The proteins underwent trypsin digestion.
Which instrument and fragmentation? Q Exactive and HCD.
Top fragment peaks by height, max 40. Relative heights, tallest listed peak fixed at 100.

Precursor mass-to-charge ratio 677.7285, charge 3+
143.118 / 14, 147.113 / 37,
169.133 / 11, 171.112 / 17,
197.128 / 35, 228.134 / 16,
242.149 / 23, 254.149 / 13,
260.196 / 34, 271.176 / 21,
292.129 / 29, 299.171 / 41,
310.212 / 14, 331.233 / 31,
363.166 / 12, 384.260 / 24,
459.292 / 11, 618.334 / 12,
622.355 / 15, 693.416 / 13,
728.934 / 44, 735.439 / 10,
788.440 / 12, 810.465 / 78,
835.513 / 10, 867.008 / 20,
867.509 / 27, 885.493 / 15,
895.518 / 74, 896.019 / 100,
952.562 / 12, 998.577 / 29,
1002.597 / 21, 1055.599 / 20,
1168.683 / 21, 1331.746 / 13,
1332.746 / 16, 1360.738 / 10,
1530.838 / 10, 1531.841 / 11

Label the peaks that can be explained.
int(LG-CO)	143.12
y(1)+	147.11
int(LG)	171.11
int(NL)	228.13
b(3)+	242.15
y(2)+	260.20
a(4)+	271.18
int(YQ)	292.13
b(4)+	299.17
y(3)+	331.23
int(YQA)	363.17
y(4)+	459.29
y(5)+	622.36
y(12)++	693.42
y(13)++	728.93
y(6)+	735.44
y(14)++	810.47
y(15)++	867.01
y(15)++ M+1	867.51
y(16)++	895.52
y(16)++ M+1	896.02
y(9)+	1002.60

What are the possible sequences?
GALGLYANLRPAVIYQALK, probability 0.99